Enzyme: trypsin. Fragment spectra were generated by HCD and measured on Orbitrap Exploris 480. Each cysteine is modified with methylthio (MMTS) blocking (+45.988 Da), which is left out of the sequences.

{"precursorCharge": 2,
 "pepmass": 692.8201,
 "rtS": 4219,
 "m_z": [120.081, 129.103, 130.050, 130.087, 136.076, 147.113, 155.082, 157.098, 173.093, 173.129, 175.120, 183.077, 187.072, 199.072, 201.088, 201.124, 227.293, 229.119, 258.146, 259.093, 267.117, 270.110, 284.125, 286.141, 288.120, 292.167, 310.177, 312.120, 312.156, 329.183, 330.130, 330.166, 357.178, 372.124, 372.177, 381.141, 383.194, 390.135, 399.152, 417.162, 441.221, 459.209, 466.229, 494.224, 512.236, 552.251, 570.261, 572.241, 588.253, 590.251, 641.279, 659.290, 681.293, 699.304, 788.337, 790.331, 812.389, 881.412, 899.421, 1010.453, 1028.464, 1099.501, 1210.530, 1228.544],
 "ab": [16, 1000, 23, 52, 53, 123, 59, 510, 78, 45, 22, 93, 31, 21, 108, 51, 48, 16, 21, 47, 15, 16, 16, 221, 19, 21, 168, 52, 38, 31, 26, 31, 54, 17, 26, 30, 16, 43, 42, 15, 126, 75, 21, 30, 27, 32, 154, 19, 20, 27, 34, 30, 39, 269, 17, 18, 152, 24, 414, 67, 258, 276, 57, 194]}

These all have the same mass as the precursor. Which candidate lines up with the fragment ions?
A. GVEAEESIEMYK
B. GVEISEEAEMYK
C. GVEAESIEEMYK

GVEAESIEEMYK (C).

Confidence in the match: almost certain
Fragment matches: a2 (129.10); y1-NH3 (130.09); immonium Y (136.08); y1 (147.11); b2 (157.10); EA-CO internal (173.09); SI-CO internal (173.13); EA-H2O internal (183.08); EA internal (201.09); SI internal (201.12); VE internal (229.12); a3 (258.15); EE internal (259.09); AES-H2O internal (270.11); b3 (286.14); AES internal (288.12); y2-H2O (292.17); y2 (310.18); EAE-H2O internal (312.12); ESI-H2O internal (312.16); a4 (329.18); EAE internal (330.13); ESI internal (330.17); b4 (357.18); EEM-H2O internal (372.12); IEE internal (372.18); EEM internal (390.14); EAES internal (417.16); y3 (441.22); ESIE internal (459.21); y4-H2O (552.25); y4 (570.26); y5-H2O (681.29); y5 (699.30); y6 (812.39); y7-H2O (881.41); y7 (899.42); y8-H2O (1010.45); y8 (1028.46); y9 (1099.50); y10-H2O (1210.53); y10 (1228.54)